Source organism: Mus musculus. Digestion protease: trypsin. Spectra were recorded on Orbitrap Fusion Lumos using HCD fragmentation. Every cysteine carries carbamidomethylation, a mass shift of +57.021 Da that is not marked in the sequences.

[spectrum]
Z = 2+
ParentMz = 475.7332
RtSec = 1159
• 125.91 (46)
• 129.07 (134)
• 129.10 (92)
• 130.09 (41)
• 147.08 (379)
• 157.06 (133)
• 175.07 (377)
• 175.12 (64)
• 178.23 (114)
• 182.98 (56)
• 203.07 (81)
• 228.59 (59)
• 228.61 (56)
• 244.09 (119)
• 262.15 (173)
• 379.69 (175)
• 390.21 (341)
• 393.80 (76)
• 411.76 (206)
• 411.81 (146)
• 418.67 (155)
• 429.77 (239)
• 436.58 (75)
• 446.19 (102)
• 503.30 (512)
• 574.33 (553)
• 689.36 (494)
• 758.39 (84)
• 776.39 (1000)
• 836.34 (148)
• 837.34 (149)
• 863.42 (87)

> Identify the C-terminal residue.
R = arginine.

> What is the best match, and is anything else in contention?
  SSSDALQSR - 0.85
  SSSDAQLSR - 0.15
Different peptides fit this precursor.

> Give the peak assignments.
  147.08 a2
  157.06 b2-H2O
  175.07 b2
  175.12 y1
  203.07 int(SD)
  244.09 b3-H2O
  262.15 y2
  379.69 y7-H2O(2+)
  390.21 y3
  503.30 y4
  574.33 y5
  689.36 y6
  758.39 y7-H2O
  776.39 y7
  863.42 y8

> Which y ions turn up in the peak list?
y1, y2, y3, y4, y5, y6, y7 and y8.